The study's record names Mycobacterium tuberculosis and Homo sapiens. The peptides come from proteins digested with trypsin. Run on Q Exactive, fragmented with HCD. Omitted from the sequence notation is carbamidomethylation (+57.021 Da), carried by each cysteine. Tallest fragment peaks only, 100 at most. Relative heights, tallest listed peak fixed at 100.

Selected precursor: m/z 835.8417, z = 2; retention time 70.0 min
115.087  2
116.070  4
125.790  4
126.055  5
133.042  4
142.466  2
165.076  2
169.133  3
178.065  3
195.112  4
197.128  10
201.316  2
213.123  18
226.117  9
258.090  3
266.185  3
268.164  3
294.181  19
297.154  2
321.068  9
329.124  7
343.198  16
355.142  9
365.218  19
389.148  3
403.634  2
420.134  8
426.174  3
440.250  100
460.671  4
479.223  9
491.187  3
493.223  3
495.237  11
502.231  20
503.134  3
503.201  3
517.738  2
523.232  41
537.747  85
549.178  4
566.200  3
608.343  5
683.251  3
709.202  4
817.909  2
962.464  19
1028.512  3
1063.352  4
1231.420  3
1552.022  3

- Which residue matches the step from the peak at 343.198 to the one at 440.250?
  It works out to 97.052, which fits proline (P) (residue mass 97.053).

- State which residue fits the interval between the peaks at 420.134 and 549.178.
  A gap of 129.044 fits glutamate (E), residue mass 129.043.

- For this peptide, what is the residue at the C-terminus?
  Glycine [G].

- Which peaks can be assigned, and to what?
  343.198 -> y(4)+; 440.250 -> y(5)+; 608.343 -> y(7)+; 962.464 -> y(10)+; 321.068 -> b(2)+; 420.134 -> b(3)+; 549.178 -> b(4)+; 709.202 -> b(5)+; 1063.352 -> b(8)+; 1231.420 -> b(10)+; 133.042 -> a(1)+; 268.164 -> internal-PVA; 294.181 -> internal-PPV; 329.124 -> internal-CPA; 355.142 -> internal-CPP; 365.218 -> internal-APPV; 389.148 -> internal-CVE; 523.232 -> internal-PPCPA

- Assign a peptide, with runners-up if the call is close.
  CCVECPPCPAPPVAG (0.99)

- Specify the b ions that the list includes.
  b2, b3, b4, b5, b8 and b10.

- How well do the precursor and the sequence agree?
  Theory gives m/z 835.8433; the error is then -1.9 ppm.